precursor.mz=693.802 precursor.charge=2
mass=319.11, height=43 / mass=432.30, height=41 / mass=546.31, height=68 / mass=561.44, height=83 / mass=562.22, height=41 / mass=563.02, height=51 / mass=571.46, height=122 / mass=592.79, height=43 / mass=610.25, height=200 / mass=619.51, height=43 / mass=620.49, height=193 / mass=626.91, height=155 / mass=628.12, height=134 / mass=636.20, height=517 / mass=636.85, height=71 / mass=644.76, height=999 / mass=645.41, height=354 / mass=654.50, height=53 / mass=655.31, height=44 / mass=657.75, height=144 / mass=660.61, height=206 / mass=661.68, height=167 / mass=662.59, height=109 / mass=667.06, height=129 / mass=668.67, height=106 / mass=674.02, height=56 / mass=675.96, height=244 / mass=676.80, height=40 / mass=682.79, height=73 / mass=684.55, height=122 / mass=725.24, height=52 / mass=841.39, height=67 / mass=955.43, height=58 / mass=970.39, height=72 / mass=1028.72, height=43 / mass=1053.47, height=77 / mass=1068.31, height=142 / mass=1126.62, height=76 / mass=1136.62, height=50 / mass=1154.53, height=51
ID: LM[+15.9949]KDGS[+79.9663]LNLGNE (secure)
Chemical formula: C53H92N15O24PS; Monoisotopic mass: 1385.5898 Da; Bond coverage: 6 of 11; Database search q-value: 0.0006; Precursor neutral mass: 1385.589 Da
Labelled peaks:
- y3, 319.11
- y4, 432.30
- y5, 546.31
- y10, 1126.62
- b5, 561.44
- b7, 841.39
- b8, 955.43
- b9, 1068.31
- b11++, 620.49
- y10-H3PO4, 1028.72
- b9-H3PO4, 970.39
- b11-H3PO4++, 571.46
- prec-H3PO4++, 644.76

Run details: Origin (species): Arabidopsis thaliana. Sample conditions: material: guard cell protoplasts; extract: phosphopeptide enrichment (HAMMOC titania). The proteins underwent trypsin digestion. Data were collected on LTQ Orbitrap. Fragment tolerance: 0.5 m/z.